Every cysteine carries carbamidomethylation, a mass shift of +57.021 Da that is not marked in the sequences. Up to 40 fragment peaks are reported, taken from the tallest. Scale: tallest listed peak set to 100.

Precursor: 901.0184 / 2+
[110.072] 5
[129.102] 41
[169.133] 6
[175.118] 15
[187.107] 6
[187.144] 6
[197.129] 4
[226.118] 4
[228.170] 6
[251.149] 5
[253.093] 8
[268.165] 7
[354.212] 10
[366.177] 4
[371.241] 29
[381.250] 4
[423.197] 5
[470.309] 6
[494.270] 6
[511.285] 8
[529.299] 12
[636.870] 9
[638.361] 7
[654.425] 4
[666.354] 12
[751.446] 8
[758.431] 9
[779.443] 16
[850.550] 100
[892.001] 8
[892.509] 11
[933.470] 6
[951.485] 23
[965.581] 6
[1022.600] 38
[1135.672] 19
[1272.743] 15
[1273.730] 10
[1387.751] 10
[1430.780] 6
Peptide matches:
- VSVKDHLGDPVALVPVR, probability 99%
Molecular formula: C81H137N23O23; Monoisotopic mass: 1800.0258 Da; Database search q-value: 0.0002; Protein match: Complement C5 isoform X1 (c5, A0A1S3PRG9); Observed mass: 1800.022 Da
Fragment assignments: y1 175.118, y3 371.241, y4 470.309, y6 654.425, y8 850.550, y9 965.581, y10 1022.600, y11 1135.672, y12 1272.743, y12^2+ 636.870, y13 1387.751, y14^2+ 758.431, b2 187.107, b5 529.299, b6 666.354, b7 779.443, b9 951.485, b14 1430.780, y3-NH3 354.212, b3-H2O 268.165, b5-H2O 511.285, b9-H2O 933.470, a6 638.361, a7 751.446, p-H2O^2+ 892.001, p-NH3^2+ 892.509, int PV-CO 169.133, int PV 197.129, int VK 228.170, int HL 251.149, int DH 253.093, int DHL 366.177, int PVAL 381.250, int DHLG 423.197, int KDHL 494.270, H immonium 110.072

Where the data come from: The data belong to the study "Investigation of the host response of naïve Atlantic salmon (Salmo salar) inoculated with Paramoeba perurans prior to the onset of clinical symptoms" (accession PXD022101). In terms of species, the sample is from Salmo salar. Conditions of this sample: material: blood serum. Proteolysis: trypsin. Fragmentation by HCD; spectra measured on Q Exactive.